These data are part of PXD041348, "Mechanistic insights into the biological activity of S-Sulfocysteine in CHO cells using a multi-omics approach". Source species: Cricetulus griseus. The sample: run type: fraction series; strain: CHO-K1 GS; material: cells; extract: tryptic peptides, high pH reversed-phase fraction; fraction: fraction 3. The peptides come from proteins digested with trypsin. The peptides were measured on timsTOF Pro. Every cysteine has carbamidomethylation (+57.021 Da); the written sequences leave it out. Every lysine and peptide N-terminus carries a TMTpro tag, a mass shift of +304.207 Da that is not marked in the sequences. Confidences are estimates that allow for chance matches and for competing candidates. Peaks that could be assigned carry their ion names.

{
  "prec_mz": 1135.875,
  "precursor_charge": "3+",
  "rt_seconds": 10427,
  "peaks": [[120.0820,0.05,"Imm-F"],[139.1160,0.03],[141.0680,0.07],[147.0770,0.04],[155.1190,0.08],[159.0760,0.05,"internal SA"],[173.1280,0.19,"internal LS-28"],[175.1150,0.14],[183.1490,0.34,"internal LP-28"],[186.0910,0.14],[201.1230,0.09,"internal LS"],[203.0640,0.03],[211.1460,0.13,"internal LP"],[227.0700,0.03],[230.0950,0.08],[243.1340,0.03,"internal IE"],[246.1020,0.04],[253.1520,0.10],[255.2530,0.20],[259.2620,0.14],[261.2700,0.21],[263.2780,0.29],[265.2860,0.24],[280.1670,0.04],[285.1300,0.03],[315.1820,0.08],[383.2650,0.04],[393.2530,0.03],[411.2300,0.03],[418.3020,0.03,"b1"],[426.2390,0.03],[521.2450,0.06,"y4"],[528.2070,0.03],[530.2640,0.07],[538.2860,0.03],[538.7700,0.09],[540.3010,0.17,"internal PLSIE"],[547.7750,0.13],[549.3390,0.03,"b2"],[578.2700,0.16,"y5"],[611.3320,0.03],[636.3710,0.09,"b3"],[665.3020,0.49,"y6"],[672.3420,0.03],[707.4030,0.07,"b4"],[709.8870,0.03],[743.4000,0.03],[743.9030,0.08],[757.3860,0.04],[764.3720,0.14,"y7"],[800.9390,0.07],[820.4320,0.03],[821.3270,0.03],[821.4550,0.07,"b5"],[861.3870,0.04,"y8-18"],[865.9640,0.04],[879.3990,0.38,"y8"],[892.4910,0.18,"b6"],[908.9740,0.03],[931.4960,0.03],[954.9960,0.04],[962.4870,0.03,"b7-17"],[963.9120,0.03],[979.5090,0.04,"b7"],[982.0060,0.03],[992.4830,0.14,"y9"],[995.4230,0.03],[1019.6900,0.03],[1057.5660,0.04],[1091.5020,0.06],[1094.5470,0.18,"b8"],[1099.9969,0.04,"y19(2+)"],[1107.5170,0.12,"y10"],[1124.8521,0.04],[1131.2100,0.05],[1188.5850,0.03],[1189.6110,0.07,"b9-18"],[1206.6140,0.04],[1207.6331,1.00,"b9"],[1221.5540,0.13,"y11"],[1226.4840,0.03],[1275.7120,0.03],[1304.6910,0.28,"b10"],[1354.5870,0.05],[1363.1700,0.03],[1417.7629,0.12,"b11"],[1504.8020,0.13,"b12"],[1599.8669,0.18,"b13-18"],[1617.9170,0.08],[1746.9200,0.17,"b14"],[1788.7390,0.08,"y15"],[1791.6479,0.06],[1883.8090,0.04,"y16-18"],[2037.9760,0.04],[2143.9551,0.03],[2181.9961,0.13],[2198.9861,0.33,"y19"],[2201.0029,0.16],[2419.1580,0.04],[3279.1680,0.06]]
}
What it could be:
1. LMSANASDLPLSIECFMNDIDVSGTMNR, confident
Modified residues: only the fixed ones
Chemical formula: C136[13C]7H234N36[15N]2O49S4
Calculated monoisotopic mass: 3404.6045 Da
Explained intensity: 59%
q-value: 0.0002
Order not fixed by the main ion series: C15-M17, T25-R28